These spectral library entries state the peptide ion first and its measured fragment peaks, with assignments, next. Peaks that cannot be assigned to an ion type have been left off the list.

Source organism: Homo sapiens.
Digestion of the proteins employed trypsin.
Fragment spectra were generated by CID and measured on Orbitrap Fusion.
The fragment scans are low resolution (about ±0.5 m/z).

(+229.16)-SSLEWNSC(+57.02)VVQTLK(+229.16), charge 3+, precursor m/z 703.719
Mz=1392.76, height=2, assignment=b10 13C
Mz=1391.80, height=3, assignment=b10
Mz=1293.72, height=4, assignment=b9 13C
Mz=1292.71, height=7, assignment=b9
Mz=1193.60, height=4, assignment=b8
Mz=1033.54, height=2, assignment=b7
Mz=947.58, height=2, assignment=b6 13C
Mz=946.48, height=4, assignment=b6
Mz=916.75, height=2, assignment=y6
Mz=867.67, height=21, assignment=b13^2+
Mz=858.70, height=100, assignment=b13-H2O^2+
Mz=833.44, height=2, assignment=b5 13C
Mz=832.52, height=4, assignment=b5
Mz=818.63, height=3, assignment=y5 13C
Mz=817.56, height=9, assignment=y5
Mz=811.14, height=72, assignment=b12^2+
Mz=802.19, height=35, assignment=b12-H2O^2+
Mz=799.55, height=7, assignment=y5-H2O
Mz=760.54, height=8, assignment=b11^2+
Mz=719.48, height=5, assignment=y4 13C
Mz=718.54, height=14, assignment=y4
Mz=591.38, height=7, assignment=y3 13C
Mz=590.43, height=15, assignment=y3
Mz=517.39, height=7, assignment=b3
Mz=490.36, height=7, assignment=y2 13C
Mz=489.44, height=34, assignment=y2
Mz=409.40, height=3, assignment=y5^2+
Mz=376.28, height=48, assignment=y1 or a2
Probability correct: 99%

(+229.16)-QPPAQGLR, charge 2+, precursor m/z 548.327
Mz=922.53, height=6, assignment=b7 13C
Mz=921.56, height=9, assignment=b7
Mz=809.48, height=4, assignment=b6 13C
Mz=808.44, height=9, assignment=b6
Mz=752.44, height=3, assignment=b5 13C
Mz=751.43, height=6, assignment=b5
Mz=739.45, height=56, assignment=y7 13C
Mz=738.46, height=100, assignment=y7
Mz=721.49, height=6, assignment=y7-NH3
Mz=720.46, height=2, assignment=y7-H2O
Mz=641.46, height=3, assignment=y6
Mz=527.35, height=4, assignment=y5-NH3
Mz=455.28, height=3, assignment=b2
Mz=359.24, height=12, assignment=b1 13C
Mz=358.21, height=57, assignment=b1
Mz=330.30, height=23, assignment=a1
Mz=328.23, height=2, assignment=y3-NH3
Mz=288.26, height=3, assignment=y2
Mz=175.10, height=5, assignment=y1
Probability correct: 98%

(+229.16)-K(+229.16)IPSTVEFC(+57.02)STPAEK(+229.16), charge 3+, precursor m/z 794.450
Mz=1297.69, height=5, assignment=y9
Mz=1213.79, height=10, assignment=b7
Mz=1168.68, height=8, assignment=y8
Mz=1084.75, height=6, assignment=b6
Mz=1021.62, height=10, assignment=y7
Mz=862.48, height=10, assignment=y6 13C
Mz=861.50, height=17, assignment=y6
Mz=855.17, height=56, assignment=b11^2+
Mz=846.12, height=76, assignment=b11-H2O^2+
Mz=804.62, height=13, assignment=b10^2+
Mz=775.56, height=7, assignment=y5 13C
Mz=774.64, height=23, assignment=y5
Mz=761.19, height=54, assignment=b9^2+
Mz=700.55, height=9, assignment=b2
Mz=681.19, height=37, assignment=b8^2+
Mz=674.49, height=39, assignment=y4 13C
Mz=673.49, height=100, assignment=y4
Mz=607.55, height=60, assignment=b7^2+
Mz=543.02, height=16, assignment=b6^2+
Mz=505.35, height=8, assignment=y2
Mz=376.30, height=9, assignment=y1
Mz=337.29, height=6, assignment=y4^2+
Probability correct: 99%

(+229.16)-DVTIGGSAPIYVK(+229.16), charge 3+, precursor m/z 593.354
Mz=931.53, height=23, assignment=b8 13C
Mz=930.55, height=50, assignment=b8
Mz=849.60, height=19, assignment=y5 13C
Mz=848.58, height=49, assignment=y5
Mz=841.51, height=5, assignment=b7-H2O
Mz=701.99, height=43, assignment=b12^2+
Mz=658.41, height=7, assignment=b4
Mz=652.51, height=60, assignment=b11^2+
Mz=639.37, height=9, assignment=y3 13C
Mz=638.46, height=28, assignment=y3
Mz=570.77, height=14, assignment=b10^2+
Mz=560.98, height=4, assignment=y9^2+
Mz=476.38, height=8, assignment=y2 13C
Mz=475.37, height=32, assignment=y2
Mz=460.43, height=5, assignment=y6^2+
Mz=456.84, height=72, assignment=b8-H2O^2+
Mz=424.94, height=100, assignment=y5^2+
Mz=421.23, height=14, assignment=b7-H2O^2+
Mz=377.32, height=5, assignment=y1 13C
Mz=376.30, height=29, assignment=y1
Probability correct: 99%

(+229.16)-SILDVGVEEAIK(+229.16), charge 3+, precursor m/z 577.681
Mz=1042.63, height=2, assignment=b8
Mz=914.59, height=5, assignment=b7 13C
Mz=913.60, height=8, assignment=b7
Mz=815.55, height=2, assignment=b6 13C
Mz=814.47, height=4, assignment=b6
Mz=758.48, height=2, assignment=b5 13C
Mz=757.55, height=4, assignment=b5
Mz=690.37, height=1, assignment=y4 13C
Mz=689.46, height=3, assignment=y4
Mz=678.59, height=83, assignment=b11^2+
Mz=622.03, height=100, assignment=b10^2+
Mz=561.32, height=2, assignment=y3 13C
Mz=560.43, height=10, assignment=y3
Mz=521.95, height=8, assignment=b8^2+
Mz=490.43, height=10, assignment=y2 13C
Mz=489.42, height=36, assignment=y2
Mz=471.33, height=2, assignment=y2-H2O
Mz=457.47, height=9, assignment=b7^2+
Mz=377.31, height=9, assignment=y1 13C
Mz=376.29, height=52, assignment=y1
Probability correct: 99%